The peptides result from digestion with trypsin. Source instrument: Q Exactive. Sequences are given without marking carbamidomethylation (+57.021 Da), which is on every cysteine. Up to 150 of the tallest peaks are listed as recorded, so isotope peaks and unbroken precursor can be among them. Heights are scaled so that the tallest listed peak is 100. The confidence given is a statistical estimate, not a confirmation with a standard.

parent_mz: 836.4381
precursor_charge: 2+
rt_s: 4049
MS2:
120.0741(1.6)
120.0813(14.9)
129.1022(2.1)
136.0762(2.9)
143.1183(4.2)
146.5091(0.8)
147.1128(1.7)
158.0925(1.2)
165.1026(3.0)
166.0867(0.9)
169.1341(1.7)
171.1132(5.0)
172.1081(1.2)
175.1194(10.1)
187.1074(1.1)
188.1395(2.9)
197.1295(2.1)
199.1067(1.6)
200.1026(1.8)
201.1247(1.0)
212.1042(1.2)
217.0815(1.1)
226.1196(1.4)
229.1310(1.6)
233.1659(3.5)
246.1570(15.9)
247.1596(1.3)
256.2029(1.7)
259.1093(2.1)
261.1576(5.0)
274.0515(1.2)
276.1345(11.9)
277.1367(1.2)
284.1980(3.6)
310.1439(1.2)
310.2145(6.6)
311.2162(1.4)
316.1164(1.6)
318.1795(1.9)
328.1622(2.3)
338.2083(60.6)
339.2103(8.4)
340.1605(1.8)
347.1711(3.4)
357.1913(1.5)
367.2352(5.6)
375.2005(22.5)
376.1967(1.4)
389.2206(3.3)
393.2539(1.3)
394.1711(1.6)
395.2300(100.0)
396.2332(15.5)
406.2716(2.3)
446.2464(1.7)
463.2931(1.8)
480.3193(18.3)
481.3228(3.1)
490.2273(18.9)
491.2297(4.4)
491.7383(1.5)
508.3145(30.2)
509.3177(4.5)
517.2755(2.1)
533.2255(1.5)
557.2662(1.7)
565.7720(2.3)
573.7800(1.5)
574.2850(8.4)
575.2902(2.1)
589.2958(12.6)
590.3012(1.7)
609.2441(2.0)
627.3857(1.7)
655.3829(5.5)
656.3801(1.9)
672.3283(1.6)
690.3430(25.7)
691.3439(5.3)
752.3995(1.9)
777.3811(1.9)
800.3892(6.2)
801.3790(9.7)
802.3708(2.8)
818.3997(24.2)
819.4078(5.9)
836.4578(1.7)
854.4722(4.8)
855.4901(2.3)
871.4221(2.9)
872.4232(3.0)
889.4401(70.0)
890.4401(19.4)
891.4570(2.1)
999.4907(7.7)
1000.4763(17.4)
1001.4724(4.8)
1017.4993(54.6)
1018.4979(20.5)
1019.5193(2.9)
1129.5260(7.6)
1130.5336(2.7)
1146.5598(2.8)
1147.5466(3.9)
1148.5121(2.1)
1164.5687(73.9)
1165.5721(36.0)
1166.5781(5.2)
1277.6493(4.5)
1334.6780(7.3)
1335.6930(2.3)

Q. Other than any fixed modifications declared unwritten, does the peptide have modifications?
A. Yes, modified as follows: cyclisation to pyroglutamate on the N-terminus.

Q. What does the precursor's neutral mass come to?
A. In daltons, 1670.862, from (m/z − 1.00728) × 2.

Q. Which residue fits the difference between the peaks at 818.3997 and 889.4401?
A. The gap amounts to 71.0404; the matching residue is alanine (A) at residue mass 71.0371.

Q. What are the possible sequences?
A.
- (pyro)-QLLGLFQAQTVDEAR, probability 99%

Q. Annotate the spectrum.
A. 395.23 (b4); 1164.57 (y10); 889.44 (y8); 338.21 (b3); 1017.50 (y9); 1165.57 (y10 M+1); 508.31 (b5); 690.34 (y6); 818.40 (y7); 375.20 (y3); 1018.50 (y9 M+1); 890.44 (y8 M+1); 490.23 (y4); 480.32 (a5); 1000.48 (y9-NH3); 246.16 (y2); 396.23 (b4 M+1); 120.08 (immonium F); 589.30 (y5); 276.13 (int(FQ)); 175.12 (y1); 801.38 (y7-NH3); 339.21 (b3 M+1); 999.49 (y9-H2O); 1334.68 (y12); 310.21 (a3); 800.39 (y7-H2O); 819.41 (y7 M+1); 367.24 (a4); 655.38 (b6); 691.34 (y6 M+1); 1166.58 (y10 M+2); 171.11 (int(LG)); 854.47 (b8); 1001.47 (y9-NH3 M+1); 1277.65 (y11); 509.32 (b5 M+1); 491.23 (y4 M+1); 143.12 (int(LG-CO)); 1147.55 (y10-NH3); 284.20 (int(LLG)); 347.17 (int(FQA)); 389.22 (int(LFQ)); 481.32 (a5 M+1); 872.42 (y8-H2O M+1); 871.42 (y8-H2O); 1146.56 (y10-H2O); 328.16 (int(QAQ)); 1335.69 (y12 M+1); 197.13 (a2); 318.18 (int(GLF)); 656.38 (b6 M+1); 200.10 (int(QA)); 590.30 (y5 M+1); 627.39 (a6); 316.12 (int(DEA)); 229.13 (y2-NH3); 672.33 (y6-H2O); 357.19 (y3-H2O); 573.78 (y10-H2O²⁺); 311.22 (a3 M+1); 247.16 (y2 M+1); 172.11 (int(QA-CO)); 277.14 (int(FQ) M+1); 158.09 (y1-NH3); 201.12 (int(TV))

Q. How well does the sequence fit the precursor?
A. Calculation gives m/z 836.4387, hence an error of -0.7 ppm.

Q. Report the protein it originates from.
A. NAD dependent epimerase/dehydratase (FUG_LOCUS170334, A0A4E9E6S6, Gibberella zeae), residues 158 to 172.

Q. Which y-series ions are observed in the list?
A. y1, y2, y3, y4, y5, y6, y7, y8, y9, y10, y11 and y12.

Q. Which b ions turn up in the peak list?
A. b3, b4, b5, b6 and b8.